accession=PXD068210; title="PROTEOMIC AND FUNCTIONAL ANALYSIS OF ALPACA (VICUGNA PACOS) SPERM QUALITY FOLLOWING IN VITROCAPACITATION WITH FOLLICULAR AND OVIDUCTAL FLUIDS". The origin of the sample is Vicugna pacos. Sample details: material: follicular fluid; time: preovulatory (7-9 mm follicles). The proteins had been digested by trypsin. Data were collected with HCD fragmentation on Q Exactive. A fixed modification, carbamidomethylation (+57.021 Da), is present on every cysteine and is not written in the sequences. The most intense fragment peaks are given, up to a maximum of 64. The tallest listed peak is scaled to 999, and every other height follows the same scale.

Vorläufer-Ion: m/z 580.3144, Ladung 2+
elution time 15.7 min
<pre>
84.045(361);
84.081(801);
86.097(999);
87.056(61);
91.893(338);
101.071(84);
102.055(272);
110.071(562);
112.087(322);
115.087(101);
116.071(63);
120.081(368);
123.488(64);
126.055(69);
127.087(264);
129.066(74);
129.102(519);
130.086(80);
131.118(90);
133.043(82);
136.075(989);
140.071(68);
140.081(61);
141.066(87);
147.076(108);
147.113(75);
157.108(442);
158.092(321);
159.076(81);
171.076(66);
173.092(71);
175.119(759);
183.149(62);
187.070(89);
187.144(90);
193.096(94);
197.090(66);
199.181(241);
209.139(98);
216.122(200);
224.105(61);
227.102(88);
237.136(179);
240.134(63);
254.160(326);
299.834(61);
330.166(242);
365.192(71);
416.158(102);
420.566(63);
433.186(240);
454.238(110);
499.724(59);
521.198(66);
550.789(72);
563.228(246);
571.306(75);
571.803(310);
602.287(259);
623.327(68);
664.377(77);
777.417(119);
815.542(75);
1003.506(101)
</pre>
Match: RPQ(+0.98)APITGYR
P(correct): 98%
Explained intensity: 41% | Protein: Fibronectin (FN1, A0A6I9IDC7) | Taxon: Vicugna pacos | Precursor neutral mass: 1158.614 Da
Interpreted peaks: 86.097 immonium L/I, 136.075 immonium Y, 175.119 y1, 157.108 y1-H2O, 254.160 b2, 112.087 immonium R-NH3, 158.092 y1-NH3, 571.803 prec-NH3^2+, 237.136 b2-NH3, 777.417 y7, 454.238 b4, 1003.506 y9, 664.377 b6, 571.306 prec-H2O^2+, 365.192 b3-H2O